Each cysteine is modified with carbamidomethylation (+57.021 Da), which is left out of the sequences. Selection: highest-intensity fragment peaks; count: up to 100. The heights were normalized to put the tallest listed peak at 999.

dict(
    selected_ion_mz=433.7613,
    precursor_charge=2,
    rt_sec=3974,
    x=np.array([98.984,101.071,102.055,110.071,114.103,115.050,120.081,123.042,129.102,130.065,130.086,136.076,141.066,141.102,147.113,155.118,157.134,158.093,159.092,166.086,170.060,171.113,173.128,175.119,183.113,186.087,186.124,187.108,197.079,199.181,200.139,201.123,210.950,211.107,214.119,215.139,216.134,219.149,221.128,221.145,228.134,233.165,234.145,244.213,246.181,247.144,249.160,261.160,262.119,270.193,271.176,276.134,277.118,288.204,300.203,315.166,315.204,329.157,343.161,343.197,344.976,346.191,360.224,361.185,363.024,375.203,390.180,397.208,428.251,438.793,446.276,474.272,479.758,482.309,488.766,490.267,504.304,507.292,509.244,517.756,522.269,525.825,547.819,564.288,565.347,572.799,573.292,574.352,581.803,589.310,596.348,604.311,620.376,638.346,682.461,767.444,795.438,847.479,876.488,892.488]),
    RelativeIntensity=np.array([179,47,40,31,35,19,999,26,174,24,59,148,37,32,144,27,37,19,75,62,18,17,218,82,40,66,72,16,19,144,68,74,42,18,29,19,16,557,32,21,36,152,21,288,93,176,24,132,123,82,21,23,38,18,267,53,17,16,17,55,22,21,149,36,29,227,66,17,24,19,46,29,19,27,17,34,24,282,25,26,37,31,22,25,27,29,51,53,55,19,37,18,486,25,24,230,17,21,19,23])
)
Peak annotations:
immonium F: 120.08
y1-H2O+: 129.10
y1-NH3+: 130.09
y1+: 147.11
internal NV-CO: 186.12
internal NV: 214.12
a2+: 219.15
internal FI-CO: 233.17
y2+: 246.18
b2+: 247.14
internal FI: 261.16
internal FN: 262.12
y3-NH3+: 343.20
b3+: 360.22
internal FNV: 361.19
internal IFN: 375.20
internal IFNV: 474.27
y4-NH3+: 490.27
b4+: 507.29
internal FIFN: 522.27
b5-NH3+: 604.31
y5+: 620.38
y6+: 767.44
Candidate: VFIFNVK
Assignment confidence: very high
Formula: C44H67N9O9 | Error: +2.2 ppm | Intensity explained: 55% | Bond coverage: 6 of 6 | Organism: Entamoeba histolytica | Measured neutral mass: 865.508 Da | Order taken from the database: none

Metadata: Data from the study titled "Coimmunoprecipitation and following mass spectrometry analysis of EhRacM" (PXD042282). In terms of species, the sample is from Entamoeba histolytica HM-1:IMSS. Sample details: strain: HM-1:IMSS; material: trophozoites; genotype: empty vector (pEhEx-HA mock); treatment: DSP crosslinking; medium: BIS medium; extract: anti-HA co-immunoprecipitation eluate. Enzyme used for proteolysis: trypsin. Acquisition instrument: Orbitrap Fusion Lumos.